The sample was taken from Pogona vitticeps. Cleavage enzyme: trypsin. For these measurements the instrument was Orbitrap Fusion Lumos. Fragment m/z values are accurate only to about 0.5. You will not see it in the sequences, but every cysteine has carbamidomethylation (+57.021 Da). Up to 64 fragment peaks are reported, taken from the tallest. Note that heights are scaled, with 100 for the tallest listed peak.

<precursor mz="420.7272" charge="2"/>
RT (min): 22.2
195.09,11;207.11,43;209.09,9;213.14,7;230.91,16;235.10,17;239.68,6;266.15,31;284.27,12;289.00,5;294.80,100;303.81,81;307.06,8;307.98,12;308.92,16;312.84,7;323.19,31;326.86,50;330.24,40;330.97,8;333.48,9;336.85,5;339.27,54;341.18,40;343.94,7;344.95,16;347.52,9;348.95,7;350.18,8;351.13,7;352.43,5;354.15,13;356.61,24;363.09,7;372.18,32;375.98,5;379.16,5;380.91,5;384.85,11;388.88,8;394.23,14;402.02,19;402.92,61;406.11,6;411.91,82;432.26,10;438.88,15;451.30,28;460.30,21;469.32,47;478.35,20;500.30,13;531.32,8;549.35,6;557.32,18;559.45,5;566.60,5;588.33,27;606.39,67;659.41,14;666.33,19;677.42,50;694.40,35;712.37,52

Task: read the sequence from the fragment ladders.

The precursor has m/z 420.7272 and charge 2+, which gives a neutral mass of 839.440 Da.

Series: y; read from: C-terminus; start: water plus a proton (19.018):
y2 284.27: +265.25 = a gap, perhaps H + K/Q
y3 341.18: +56.91 = G
y4 469.32: +128.14 = K/Q
y5 606.39: +137.07 = H
y6 677.42: +71.03 = A
Beyond the last y ion, up to the whole peptide (MH+): 163.03 = Y

From a start of one proton (1.007), the b ions read from the N-terminal end:
b2 235.10: +234.09 = a gap, perhaps A + Y, or F + S, or H + P, or M(+15.99) + S
b3 372.18: +137.08 = H
b4 500.30: +128.12 = K/Q
b5 557.32: +57.02 = G
b6 694.40: +137.08 = H
Going from the last b ion to the whole peptide (MH+ minus water): 128.04 = K/Q

The match is the peptide YAHKGHK. Its calculated mass is 839.440 Da. The mass differences alone cannot distinguish K from Q.

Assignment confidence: 0.99
Fragment ions:
y2: 284.27
y3: 341.18
y4: 469.32
y5: 606.39
y5++: 303.81
y6: 677.42
y6++: 339.27
b2: 235.10
b3: 372.18
b4: 500.30
b5: 557.32
b6: 694.40
y2-H2O: 266.15
y3-H2O: 323.19
b3-H2O: 354.15
a2: 207.11
a6: 666.33
parent-H2O++: 411.91